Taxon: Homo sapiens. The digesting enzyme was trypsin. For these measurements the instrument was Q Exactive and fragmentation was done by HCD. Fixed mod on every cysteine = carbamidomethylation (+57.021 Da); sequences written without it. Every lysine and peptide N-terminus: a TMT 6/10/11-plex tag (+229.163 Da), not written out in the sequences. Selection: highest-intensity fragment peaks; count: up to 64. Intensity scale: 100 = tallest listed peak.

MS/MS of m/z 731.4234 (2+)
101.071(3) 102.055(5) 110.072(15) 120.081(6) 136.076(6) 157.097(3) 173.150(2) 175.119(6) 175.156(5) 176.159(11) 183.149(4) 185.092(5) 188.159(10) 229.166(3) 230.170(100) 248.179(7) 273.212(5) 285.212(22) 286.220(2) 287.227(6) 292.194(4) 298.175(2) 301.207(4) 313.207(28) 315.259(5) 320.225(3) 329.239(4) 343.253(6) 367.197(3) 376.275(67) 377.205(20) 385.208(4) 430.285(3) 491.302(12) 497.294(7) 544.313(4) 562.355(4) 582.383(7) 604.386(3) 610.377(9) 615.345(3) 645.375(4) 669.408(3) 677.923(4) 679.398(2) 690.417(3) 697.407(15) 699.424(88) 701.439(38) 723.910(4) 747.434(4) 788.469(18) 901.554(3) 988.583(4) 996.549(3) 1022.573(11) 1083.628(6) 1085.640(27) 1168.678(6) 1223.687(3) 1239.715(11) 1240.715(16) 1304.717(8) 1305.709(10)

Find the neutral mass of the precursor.
1460.832 Da = 2 × (m/z − 1.00728).

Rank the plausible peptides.
#1 M[+15.9949]PSLSPIDK | secure, 99%

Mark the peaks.
intact tag (230.17); internal-PSL (298.18); y(1)+ (376.28); b(1)+ (377.21); internal-PSLS (385.21); y(2)+ (491.30); b(3)-CH4SO+ (497.29); y(3)+ (604.39); b(4)-CH4SO+ (610.38); b(5)-CH4SO+ (697.41); p-CH4SO++ (699.42); y(4)+ (701.44); y(5)+ (788.47); y(6)+ (901.55); y(7)+ (988.58); b(8)-CH4SO+ (1022.57); y(8)+ (1085.64)

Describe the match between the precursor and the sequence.
Calculation gives m/z 731.4230, hence an error of +0.5 ppm.

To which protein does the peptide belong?
Unconventional myosin-Ib (MYO1B, O43795), residues 889 to 897.

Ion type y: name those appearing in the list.
y1, y2, y3, y4, y5, y6, y7 and y8.